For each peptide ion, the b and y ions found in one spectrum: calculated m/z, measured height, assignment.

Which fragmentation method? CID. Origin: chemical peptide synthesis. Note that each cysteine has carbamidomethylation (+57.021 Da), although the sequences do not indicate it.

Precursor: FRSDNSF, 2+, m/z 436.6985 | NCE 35
166.086[55] <y1>
253.118[21] <y2>
253.622[3] <b4(2+)>
304.177[10] <b2>
354.159[14] <b6(2+)>
367.161[3] <y3>
569.220[10] <y5>
620.279[24] <b5>
707.311[100] <b6>

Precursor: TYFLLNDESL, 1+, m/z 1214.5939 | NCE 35
412.187[12] <b3>
525.271[15] <b4>
577.246[13] <y5>
638.355[35] <b5>
690.330[46] <y6>
752.398[20] <b6>
803.415[37] <y7>
867.425[49] <b7>
950.483[65] <y8>
996.467[100] <b8>
1083.499[87] <b9>
1113.546[3] <y9>

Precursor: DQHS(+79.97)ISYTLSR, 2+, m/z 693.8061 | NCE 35
244.093[2] <b2>
262.151[8] <y2>
320.177[2] <y5(2+)>
331.121[2] <b5(2+)>
363.693[4] <y6(2+)>
375.235[9] <y3>
381.152[10] <b3>
456.168[1] <b7(2+)>
476.283[18] <y4>
503.734[2] <y8(2+)>
506.692[1] <b8(2+)>
548.150[4] <b4>
563.234[40] <b9(2+)>
572.263[100] <y9(2+)>
606.750[2] <b10(2+)>
636.293[45] <y10(2+)>
639.346[22] <y5>
661.234[27] <b5>
726.378[59] <y6>
748.266[5] <b6>
839.462[18] <y7>
911.329[4] <b7>
1006.461[21] <y8>
1012.377[2] <b8>
1125.461[3] <b9>
1143.519[3] <y9>
1212.493[2] <b10>

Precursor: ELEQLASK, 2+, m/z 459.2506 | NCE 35
147.113[10] <y1>
234.145[100] <y2>
243.134[5] <b2>
305.182[100] <y3>
338.187[20] <y6(2+)>
372.177[2] <b3>
418.266[77] <y4>
546.325[51] <y5>
613.319[2] <b5>
675.367[28] <y6>
684.356[6] <b6>
771.388[2] <b7>